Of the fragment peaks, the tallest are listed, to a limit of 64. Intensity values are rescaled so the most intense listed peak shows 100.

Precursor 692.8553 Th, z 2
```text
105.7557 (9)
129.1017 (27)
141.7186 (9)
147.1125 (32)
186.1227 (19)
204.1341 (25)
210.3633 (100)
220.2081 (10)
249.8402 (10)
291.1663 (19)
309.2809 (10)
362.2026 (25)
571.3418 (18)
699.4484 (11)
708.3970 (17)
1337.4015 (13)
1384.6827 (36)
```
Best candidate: RMIAVHAEDASGK
Match confidence: 0.99
Modifications: none
Formula: C57H97N19O19S
Mass error: +2.3 ppm
Bonds covered: 6 of 12
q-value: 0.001
Protein match: Peptide deformylase 2 (defB, Q45495)
Protein positions: 71-83
Residues the ladder does not order: R1-V5, A7-D9
Peaks accounted for:
```text
105.7557 (9) <unknown>
129.1017 (27) <y1-H2O>
141.7186 (9) <unknown>
147.1125 (32) <y1>
186.1227 (19) <y2-H2O>
204.1341 (25) <y2>
210.3633 (100) <unknown>
220.2081 (10) <unknown>
249.8402 (10) <unknown>
291.1663 (19) <y3>
309.2809 (10) <unknown>
362.2026 (25) <y4>
571.3418 (18) <b5>
699.4484 (11) <unknown>
708.3970 (17) <b6>
1337.4015 (13) <unknown>
1384.6827 (36) <unknown>
```

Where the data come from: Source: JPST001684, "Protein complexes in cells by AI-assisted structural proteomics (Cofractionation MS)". The biological source of the sample is Bacillus subtilis subsp. subtilis str. 168. Experimental condition: strain: 168. Digestion protease: trypsin. Acquisition instrument: Q Exactive.